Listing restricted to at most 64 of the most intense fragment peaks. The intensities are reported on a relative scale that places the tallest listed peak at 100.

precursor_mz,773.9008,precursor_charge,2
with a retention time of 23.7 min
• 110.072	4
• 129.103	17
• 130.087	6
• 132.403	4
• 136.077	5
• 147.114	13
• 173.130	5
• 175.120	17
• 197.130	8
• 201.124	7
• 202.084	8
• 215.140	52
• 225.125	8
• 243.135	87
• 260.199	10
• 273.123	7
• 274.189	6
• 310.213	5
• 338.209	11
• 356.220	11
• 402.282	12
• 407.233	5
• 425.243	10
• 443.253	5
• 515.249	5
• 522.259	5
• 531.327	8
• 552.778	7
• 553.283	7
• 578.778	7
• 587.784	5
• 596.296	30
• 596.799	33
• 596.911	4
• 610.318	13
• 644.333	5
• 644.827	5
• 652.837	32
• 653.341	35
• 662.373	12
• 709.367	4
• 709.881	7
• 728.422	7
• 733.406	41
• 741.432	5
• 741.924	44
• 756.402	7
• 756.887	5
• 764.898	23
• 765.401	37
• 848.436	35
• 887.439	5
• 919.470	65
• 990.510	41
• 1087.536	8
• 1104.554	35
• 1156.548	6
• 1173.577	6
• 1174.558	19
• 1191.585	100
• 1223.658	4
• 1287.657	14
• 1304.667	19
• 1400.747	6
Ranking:
- ELISNAADAMEKVR (99%)
Formula: C64H111N19O23S | Precursor mass error: +3.2 ppm | Matched intensity: 79% | Cleavages seen: 12 of 13 | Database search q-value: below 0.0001 | Organism: Acididesulfobacillus acetoxydans | Observed mass: 1545.787 Da | Order not fixed by the main ion series: E1-L2
Identified fragments: y1 +R at 175.120; y2 +V at 274.189; y3 +K at 402.282; y4 +E at 531.327; y5 +M at 662.373; y6 +A at 733.406; y7 +D at 848.436; y8 +A at 919.470; y9 +A at 990.510; y10 +N at 1104.554; y10 2+ at 552.778; y11 +S at 1191.585; y11 2+ at 596.296; y12 +I at 1304.667; y12 2+ at 652.837; b2 +EL at 243.135; b3 +I at 356.220; b4 +S at 443.253; y10-NH3 at 1087.536; y11-H2O at 1173.577; y11-NH3 at 1174.558; y11-NH3 2+ at 587.784; y12-NH3 2+ at 644.333; b2-H2O at 225.125; b3-H2O at 338.209; b4-H2O at 425.243; b6-H2O at 610.318; a2 at 215.140; prec-H2O 2+ at 764.898; int IS-CO at 173.130; int IS at 201.124; int SN at 202.084; y10 2+ M+1 at 553.283; y11 2+ M+1 at 596.799; y12 2+ M+1 at 653.341; prec-H2O 2+ M+1 at 765.401

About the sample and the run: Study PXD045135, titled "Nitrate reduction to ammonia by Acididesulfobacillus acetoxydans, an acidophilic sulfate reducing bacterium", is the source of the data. Source species: Acididesulfobacillus acetoxydans. Conditions of this sample: strain: DSM 29876; material: cells; medium: anoxic basal medium with glycerol and yeast extract; time: mid-exponential phase; treatment: nitrate as electron acceptor (20 mM nitrate). Proteins were proteolysed with trypsin. Fragment spectra were generated by HCD and measured on Orbitrap Exploris 480.